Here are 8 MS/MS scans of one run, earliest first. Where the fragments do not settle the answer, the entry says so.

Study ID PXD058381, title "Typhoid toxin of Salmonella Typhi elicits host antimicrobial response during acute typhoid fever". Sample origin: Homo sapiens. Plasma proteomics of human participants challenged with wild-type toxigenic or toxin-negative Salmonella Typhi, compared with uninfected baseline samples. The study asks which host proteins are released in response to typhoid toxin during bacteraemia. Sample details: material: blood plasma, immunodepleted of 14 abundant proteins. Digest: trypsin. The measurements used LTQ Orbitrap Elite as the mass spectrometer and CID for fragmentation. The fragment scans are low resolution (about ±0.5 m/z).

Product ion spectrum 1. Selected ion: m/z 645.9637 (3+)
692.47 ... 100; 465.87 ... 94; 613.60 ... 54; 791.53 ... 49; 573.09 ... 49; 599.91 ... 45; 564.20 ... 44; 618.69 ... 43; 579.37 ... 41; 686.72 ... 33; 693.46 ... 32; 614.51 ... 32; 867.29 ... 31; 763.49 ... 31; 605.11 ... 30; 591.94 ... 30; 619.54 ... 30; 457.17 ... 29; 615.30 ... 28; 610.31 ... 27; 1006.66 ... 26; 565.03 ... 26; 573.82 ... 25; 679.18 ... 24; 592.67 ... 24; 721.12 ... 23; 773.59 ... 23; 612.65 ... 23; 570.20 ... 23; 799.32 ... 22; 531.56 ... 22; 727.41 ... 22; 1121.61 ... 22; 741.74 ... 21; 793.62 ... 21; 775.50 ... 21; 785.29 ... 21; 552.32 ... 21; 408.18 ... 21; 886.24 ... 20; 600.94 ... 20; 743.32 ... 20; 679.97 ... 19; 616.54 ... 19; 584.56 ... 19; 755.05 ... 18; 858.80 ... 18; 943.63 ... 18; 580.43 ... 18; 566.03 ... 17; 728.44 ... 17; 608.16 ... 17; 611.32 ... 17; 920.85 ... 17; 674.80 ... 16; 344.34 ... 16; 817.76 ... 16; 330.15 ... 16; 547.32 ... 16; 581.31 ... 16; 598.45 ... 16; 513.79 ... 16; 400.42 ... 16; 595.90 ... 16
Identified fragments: y5 = 579.37, y6 = 692.47, y7 = 791.53, y10 = 1006.66, y11 = 1121.61, b5++ = 344.34, b7++ = 465.87, b10++ = 573.09, b15++ = 867.29, b9-H2O++ = 513.79, b6++ or b3-H2O = 408.18, y5 isotope = 580.43, y6 isotope = 693.46
Peptide candidates: {"KC(cam)HTC(cam)QN(deam)GGTVILM(ox)DGK": "strong, 95%"}

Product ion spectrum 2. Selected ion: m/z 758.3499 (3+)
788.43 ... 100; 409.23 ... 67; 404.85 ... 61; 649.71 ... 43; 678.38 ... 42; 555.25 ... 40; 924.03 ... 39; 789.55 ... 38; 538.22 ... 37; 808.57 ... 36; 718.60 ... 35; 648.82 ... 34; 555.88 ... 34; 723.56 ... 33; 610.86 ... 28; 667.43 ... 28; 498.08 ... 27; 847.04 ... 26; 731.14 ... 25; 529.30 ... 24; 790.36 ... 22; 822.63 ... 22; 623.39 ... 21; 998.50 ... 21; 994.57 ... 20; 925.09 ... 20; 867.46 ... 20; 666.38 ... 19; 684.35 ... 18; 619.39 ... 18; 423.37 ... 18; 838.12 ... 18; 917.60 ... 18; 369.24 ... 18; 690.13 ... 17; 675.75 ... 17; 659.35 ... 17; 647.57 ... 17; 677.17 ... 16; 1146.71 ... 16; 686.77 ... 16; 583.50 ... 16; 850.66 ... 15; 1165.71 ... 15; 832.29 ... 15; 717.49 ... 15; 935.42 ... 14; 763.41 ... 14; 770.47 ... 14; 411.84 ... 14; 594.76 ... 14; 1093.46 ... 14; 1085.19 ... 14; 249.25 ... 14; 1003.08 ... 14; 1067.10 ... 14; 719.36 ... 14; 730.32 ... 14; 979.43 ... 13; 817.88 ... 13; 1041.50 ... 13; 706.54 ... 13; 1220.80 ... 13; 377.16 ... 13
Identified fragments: y3 = 409.23, y4 = 538.22, y5 = 666.38, y6++ = 369.24, y7 = 808.57, y7++ = 404.85, y8 = 994.57, y9++ = 555.25, y10++ = 619.39, y14++ = 822.63, b5 = 529.30, b8 = 788.43, b8-H2O = 770.47, b9-H2O = 867.46, b17-H2O++ = 924.03, a7 = 659.35, b8 isotope = 789.55
Peptide candidates: {"RATTVTGTPC(triox)QDWAAQEPHR": "strong, 85%", "another sequence or form": "very weak, 15%"}

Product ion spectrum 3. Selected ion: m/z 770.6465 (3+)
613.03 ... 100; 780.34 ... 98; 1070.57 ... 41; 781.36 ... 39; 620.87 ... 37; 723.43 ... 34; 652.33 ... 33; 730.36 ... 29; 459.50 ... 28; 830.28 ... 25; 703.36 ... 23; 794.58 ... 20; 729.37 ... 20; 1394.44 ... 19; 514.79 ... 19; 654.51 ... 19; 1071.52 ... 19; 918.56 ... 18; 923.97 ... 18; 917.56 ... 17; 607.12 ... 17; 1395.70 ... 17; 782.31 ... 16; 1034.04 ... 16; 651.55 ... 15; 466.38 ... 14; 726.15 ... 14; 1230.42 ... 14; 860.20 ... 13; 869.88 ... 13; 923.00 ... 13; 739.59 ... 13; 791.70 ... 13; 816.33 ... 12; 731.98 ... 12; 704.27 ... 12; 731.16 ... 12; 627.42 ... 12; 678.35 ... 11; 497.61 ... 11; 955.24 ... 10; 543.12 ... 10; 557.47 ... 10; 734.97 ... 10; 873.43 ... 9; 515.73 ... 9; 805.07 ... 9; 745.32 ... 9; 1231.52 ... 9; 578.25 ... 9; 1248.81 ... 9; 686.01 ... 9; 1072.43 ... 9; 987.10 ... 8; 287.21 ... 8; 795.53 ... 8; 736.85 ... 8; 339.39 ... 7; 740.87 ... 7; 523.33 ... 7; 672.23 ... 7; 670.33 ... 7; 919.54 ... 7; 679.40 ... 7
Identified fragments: y3 = 466.38, y5 = 652.33, y6 = 723.43, y7 = 780.34, y8 = 917.56, y8++ = 459.50, y10++ = 620.87, y11++ = 678.35, b9 = 1070.57, b10 = 1230.42, b13++ = 794.58, b14++ = 830.28, b16++ = 923.00, b17++ = 987.10, y4-NH3 = 578.25, b6-H2O = 729.37, b6-NH3 = 730.36, y7 isotope = 781.36, b9 isotope = 1071.52, b10 isotope = 1231.52
Peptide candidates: {"C(cam)TDDVRPQ(-nh3)DC(cam)YHGAGEQYR": "moderate, 70%", "another sequence or form": "very weak, 30%"}

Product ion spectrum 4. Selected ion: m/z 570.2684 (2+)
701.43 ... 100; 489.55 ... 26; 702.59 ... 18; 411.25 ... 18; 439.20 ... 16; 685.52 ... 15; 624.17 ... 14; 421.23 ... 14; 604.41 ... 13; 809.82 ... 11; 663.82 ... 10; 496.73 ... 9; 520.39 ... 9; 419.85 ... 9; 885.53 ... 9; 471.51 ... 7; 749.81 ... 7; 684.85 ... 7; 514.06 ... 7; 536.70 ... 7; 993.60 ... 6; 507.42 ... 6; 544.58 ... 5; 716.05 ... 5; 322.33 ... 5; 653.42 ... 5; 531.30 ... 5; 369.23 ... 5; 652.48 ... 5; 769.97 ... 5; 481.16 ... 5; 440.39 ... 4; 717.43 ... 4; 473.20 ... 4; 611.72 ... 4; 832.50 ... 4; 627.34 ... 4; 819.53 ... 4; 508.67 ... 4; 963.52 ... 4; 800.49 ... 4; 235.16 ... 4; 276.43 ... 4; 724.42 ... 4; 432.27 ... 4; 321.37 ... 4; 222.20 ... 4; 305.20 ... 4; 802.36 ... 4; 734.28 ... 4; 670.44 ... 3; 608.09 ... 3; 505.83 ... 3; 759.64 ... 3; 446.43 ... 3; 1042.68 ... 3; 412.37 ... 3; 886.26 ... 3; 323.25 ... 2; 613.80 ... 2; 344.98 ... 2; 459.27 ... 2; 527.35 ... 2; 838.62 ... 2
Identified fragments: y4 = 507.42, y5 = 604.41, y6 = 701.43, y7 = 838.62, y7++ = 419.85, b3 = 439.20, b8 = 993.60, b3-H2O = 421.23, a3 = 411.25, b3 isotope = 440.39, y6 isotope = 702.59
Peptide candidates: {"(fo)-WSHPPSC(cam)IK": "moderate, 80%", "WS(fo)HPPSC(cam)IK": "very weak, 5%", "another sequence or form": "very weak, 15%"}

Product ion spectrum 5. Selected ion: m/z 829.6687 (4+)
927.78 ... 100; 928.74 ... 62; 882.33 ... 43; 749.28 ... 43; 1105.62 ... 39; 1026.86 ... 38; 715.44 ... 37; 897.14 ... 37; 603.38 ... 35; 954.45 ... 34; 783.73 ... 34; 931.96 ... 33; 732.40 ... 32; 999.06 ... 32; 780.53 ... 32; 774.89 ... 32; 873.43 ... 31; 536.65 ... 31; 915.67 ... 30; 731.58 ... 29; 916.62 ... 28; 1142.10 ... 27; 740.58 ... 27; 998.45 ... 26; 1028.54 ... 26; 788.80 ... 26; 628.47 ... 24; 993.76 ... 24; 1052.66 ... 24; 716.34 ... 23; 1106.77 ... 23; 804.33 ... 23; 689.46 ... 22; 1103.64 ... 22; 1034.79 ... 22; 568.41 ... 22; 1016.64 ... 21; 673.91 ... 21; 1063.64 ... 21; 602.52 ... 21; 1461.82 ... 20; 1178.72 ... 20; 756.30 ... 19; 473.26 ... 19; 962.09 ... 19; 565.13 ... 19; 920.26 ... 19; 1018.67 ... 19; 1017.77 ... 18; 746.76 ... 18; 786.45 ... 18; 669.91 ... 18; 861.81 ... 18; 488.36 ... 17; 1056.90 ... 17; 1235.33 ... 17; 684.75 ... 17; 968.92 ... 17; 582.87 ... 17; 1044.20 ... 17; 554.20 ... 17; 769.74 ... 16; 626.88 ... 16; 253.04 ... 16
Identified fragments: y4 = 488.36, y5 = 602.52, y6 = 715.44, y8 = 915.67, y9 = 1016.64, y10 = 1103.64, y13++ = 731.58, y27+++ = 1044.20, b10++ = 568.41, b14++ = 804.33, b14+++ = 536.65, b18++ = 1026.86, b9-H2O = 1018.67, b22-H2O++ = 1235.33, b16++ or y24+++ = 927.78, y26+++ or y9-H2O = 998.45, y13 or b13-NH3 = 1461.82
Peptide candidates: {"KGHVLFRPTVSQQQSC(cam)PTC(cam)STSLLNGHFK with an M+1 precursor": "moderate, 80%", "another sequence or form": "very weak, 20%"}

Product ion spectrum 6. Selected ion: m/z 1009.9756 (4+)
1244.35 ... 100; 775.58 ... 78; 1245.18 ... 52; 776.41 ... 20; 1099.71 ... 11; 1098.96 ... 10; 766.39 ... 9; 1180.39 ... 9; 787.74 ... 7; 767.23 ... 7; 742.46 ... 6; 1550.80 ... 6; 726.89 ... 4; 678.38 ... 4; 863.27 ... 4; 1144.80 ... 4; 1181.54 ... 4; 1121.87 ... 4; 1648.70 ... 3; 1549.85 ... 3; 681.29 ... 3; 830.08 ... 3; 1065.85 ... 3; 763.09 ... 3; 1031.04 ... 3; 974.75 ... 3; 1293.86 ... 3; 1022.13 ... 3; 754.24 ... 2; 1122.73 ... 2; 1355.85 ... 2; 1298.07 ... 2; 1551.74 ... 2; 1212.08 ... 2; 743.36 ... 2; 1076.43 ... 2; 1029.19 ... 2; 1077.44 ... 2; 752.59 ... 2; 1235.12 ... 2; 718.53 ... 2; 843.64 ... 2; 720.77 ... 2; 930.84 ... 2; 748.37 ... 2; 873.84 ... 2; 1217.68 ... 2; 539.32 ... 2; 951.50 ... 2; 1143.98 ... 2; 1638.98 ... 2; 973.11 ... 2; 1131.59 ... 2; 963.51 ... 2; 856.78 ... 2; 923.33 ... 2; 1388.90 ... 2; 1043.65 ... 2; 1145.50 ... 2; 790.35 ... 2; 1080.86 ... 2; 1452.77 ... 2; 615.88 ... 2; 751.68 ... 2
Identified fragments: y6 = 742.46, y12 = 1355.85, y12++ = 678.38, y13++ = 726.89, y14 = 1549.85, y14++ = 775.58, b6 = 681.29, b22++ = 1180.39, b23++ = 1244.35, b31+++ = 1098.96, y14-H2O++ = 766.39, y21-H2O++ = 1144.80, y6 isotope = 743.36
Peptide candidates: {"SLPMDHPDSSQHGPPFEGQSQVQPPPSQEATPLQQEK with an M+1 precursor": "strong, 85%", "another sequence or form": "very weak, 15%"}

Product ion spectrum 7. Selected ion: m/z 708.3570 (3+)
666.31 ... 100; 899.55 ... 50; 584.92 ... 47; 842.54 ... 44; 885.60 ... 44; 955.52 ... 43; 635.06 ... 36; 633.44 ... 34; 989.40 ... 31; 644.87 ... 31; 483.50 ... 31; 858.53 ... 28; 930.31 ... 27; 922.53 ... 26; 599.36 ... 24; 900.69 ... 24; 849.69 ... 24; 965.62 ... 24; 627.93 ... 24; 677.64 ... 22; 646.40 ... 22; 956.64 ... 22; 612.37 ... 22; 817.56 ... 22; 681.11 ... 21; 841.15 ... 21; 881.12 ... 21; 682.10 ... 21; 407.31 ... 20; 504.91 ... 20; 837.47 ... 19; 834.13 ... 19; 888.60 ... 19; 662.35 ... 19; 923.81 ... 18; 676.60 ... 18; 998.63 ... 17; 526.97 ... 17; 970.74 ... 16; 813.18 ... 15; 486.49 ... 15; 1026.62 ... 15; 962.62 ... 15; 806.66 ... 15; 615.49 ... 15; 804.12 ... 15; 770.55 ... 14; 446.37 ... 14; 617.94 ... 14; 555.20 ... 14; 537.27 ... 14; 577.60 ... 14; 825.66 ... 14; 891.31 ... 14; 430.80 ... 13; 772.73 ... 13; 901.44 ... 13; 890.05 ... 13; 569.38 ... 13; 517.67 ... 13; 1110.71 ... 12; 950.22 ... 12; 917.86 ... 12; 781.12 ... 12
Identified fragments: y3 = 407.31, y5 = 633.44, y6 = 770.55, y7 = 899.55, y15++ = 885.60, y16++ = 950.22, b9 = 1026.62, b12++ = 677.64, b17++ = 989.40, y11++ or y17+++ = 666.31, y8 or y17++ = 998.63, y7 isotope = 900.69
Peptide candidates: {"(fo)-VPEARPNSM(ox)VVEHPEFLK": "moderate, 80%", "another sequence or form": "very weak, 20%"}

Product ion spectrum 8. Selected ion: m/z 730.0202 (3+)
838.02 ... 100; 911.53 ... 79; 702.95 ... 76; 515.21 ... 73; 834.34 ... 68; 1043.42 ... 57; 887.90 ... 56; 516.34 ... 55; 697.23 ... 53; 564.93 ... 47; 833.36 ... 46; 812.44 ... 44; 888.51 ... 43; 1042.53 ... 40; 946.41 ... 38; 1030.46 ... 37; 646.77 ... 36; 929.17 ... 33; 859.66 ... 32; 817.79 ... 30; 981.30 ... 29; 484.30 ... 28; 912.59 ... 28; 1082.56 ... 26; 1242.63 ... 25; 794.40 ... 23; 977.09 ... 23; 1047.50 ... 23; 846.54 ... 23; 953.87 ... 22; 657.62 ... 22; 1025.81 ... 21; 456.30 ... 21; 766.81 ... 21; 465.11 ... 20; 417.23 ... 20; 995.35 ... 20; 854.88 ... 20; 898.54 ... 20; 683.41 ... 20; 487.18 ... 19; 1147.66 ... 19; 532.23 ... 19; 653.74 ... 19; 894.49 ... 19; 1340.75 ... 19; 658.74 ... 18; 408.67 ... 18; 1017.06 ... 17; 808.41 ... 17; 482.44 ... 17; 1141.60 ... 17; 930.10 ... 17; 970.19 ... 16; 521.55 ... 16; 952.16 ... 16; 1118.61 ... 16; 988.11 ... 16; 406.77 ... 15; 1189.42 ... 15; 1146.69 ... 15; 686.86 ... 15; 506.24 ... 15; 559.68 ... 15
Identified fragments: y4 = 482.44, y6 = 683.41, y7 = 812.44, y7++ = 406.77, y8 = 911.53, y8++ = 456.30, y9 = 1042.53, y10 = 1141.60, y11 = 1242.63, y17++ = 929.17, b7 = 833.36, b7++ = 417.23, b8 = 946.41, b9 = 1047.50, b10 = 1146.69, y7-H2O = 794.40, y8-NH3 = 894.49, b9-H2O++ = 515.21, b10-H2O++ = 564.93, y8 isotope = 912.59
Peptide candidates: {"(fo)-M(ox)RPSTDTITVMVENSHGLR": "moderate, 80%", "another sequence or form": "very weak, 20%"}